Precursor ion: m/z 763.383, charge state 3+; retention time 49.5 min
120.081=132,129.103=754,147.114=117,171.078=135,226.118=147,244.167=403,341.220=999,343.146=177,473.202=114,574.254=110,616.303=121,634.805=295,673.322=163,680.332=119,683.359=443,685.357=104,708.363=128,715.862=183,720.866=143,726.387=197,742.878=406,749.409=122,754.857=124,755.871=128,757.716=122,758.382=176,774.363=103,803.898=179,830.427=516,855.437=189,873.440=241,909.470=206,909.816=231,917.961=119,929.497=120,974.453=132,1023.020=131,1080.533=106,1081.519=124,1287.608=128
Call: KDGGDTVTVKDDQVFPMNPPK
Match confidence: 0.99
Modifications: none; Molecular formula: C99H158N26O34S; Calculated monoisotopic mass: 2287.1154 Da; Share of listed intensity explained: 70%; Bonds covered: 15 of 20; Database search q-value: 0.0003; Protein: Myosin-4-like (LOC110075059, A0ABM5FM93); Protein positions: 64-84; Precursor neutral mass: 2287.127 Da
Fragment matches:
120.081=132 imm F,129.103=754 y(1)-H2O,147.114=117 y(1),171.078=135 b(4)-NH3 2+,226.118=147 b(2)-H2O,244.167=403 y(2),341.220=999 y(3),343.146=177 internal PMN,473.202=114 b(5),574.254=110 b(6),616.303=121 b(12) 2+,634.805=295 ?,673.322=163 b(7),680.332=119 b(13) 2+,683.359=443 y(6),685.357=104 ?,708.363=128 y(12) 2+,715.862=183 ?,720.866=143 b(14)-H2O 2+,726.387=197 ?,742.878=406 ?,749.409=122 ?,754.857=124 ?,755.871=128 ?,757.716=122 precursor-NH3 3+,758.382=176 ?,774.363=103 b(8),803.898=179 ?,830.427=516 y(7),855.437=189 b(9)-H2O,873.440=241 b(9),909.470=206 ?,909.816=231 ?,917.961=119 ?,929.497=120 y(8),974.453=132 b(18) 2+,1023.020=131 y(19) 2+,1080.533=106 y(20) 2+,1081.519=124 ?,1287.608=128 y(11)

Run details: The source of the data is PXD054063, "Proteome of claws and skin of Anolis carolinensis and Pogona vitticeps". The study's record names Anolis carolinensis and Pogona vitticeps. The study tests whether genes linked to claws (hair keratin homologs and epidermal differentiation complex genes EDYM1 and EDCCs) are expressed as proteins in lizard claws. Claws or claw-bearing toes and skin of the green anole and bearded dragon were compared by shotgun proteomics. Conditions of this sample: material: back skin. The proteins underwent trypsin digestion. MS2 spectra: HCD, acquired on Orbitrap Exploris 480.